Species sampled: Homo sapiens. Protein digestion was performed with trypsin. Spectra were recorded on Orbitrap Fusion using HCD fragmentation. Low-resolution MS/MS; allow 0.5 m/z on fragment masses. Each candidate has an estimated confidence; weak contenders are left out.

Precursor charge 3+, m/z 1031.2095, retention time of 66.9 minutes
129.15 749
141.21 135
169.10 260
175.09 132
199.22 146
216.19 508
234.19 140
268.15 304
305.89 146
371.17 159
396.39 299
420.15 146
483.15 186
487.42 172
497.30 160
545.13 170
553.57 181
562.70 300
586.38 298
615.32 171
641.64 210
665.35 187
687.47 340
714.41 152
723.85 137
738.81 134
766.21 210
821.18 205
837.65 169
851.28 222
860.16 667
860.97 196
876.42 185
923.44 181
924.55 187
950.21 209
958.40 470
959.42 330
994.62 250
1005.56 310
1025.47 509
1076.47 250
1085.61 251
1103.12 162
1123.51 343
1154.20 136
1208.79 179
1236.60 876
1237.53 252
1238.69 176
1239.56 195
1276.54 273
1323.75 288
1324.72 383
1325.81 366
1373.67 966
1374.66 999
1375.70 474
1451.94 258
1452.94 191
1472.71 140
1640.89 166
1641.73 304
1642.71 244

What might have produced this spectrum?
QDDRPPLTSLLSKPAVPTVASSTDMLHSK (prob. 0.99)

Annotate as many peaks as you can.
129.15,y1-H2O+
216.19,a2+
234.19,y2+
371.17,y3+
497.30,b4-H2O+
562.70,b10++
615.32,y5+
687.47,y13++
723.85,y21+++
821.18,y16++
860.16,b16++
923.44,b8+
950.21,b18-H2O++ or y27+++
1005.56,y9+
1025.47,precursor-H2O+++
1076.47,y10+
1123.51,b10+
1236.60,b11+
1237.53,b11+ M+1
1239.56,b24++
1276.54,y12+
1323.75,b12+
1373.67,y13+
1374.66,y13+ M+1
1451.94,b13+
1452.94,b13+ M+1
1472.71,y14+
1640.89,y16+